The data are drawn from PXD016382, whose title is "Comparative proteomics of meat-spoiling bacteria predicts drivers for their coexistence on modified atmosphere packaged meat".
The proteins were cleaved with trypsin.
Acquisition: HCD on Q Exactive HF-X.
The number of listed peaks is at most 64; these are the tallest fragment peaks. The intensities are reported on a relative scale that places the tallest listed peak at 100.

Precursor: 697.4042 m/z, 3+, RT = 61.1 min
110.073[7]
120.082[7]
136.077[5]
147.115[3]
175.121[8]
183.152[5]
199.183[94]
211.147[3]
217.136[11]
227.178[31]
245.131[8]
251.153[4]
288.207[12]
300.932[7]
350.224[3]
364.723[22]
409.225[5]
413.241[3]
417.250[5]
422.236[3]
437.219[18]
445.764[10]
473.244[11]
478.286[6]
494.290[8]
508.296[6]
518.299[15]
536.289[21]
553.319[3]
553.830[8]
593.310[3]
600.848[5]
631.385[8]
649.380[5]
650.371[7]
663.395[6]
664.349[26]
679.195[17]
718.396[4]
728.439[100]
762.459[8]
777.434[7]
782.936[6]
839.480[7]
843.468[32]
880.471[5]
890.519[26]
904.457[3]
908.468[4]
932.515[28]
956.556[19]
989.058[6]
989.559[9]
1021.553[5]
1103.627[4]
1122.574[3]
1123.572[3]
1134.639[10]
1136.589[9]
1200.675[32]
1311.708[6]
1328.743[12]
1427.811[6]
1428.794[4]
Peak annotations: 728.44 = y6; 199.18 = a2; 843.47 = y7; 1200.68 = y10; 227.18 = b2; 932.52 = y16++; 890.52 = b8; 364.72 = y6++; 956.56 = y8; 437.22 = int. ADLH; 518.30 = y4; 288.21 = y2; 1328.74 = y11; 217.14 = int. PF-CO; 473.24 = int. PFID; 1134.64 = b10; 445.76 = b8++; 989.56 = y17++ 13C; 762.46 = b7; 494.29 = b9++; 631.39 = y5; 175.12 = y1; 245.13 = int. PF; 839.48 = y14++; 120.08 = immonium F; 110.07 = immonium H; 1427.81 = y12; 989.06 = y17++; 1311.71 = y11-NH3; 478.29 = int. LHVQ; 782.94 = y13++; 663.40 = b6; 600.85 = y10++; 183.15 = int. PL-CO; 417.25 = y3; 1103.63 = y9; 251.15 = int. LH; 350.22 = int. LHV; 413.24 = b4; 211.15 = int. PL; 422.24 = y7++
Best hit: IIADLHVQPFIDPLTEIR
Estimated confidence: very high, 99%
Mods: none
Mass error: +16.1 ppm
Explained intensity: 79%
Backbone bonds with an ion: 16 of 17
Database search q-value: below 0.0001
Taxon: Leuconostoc gelidum
Stretches of unproven order: A3-D4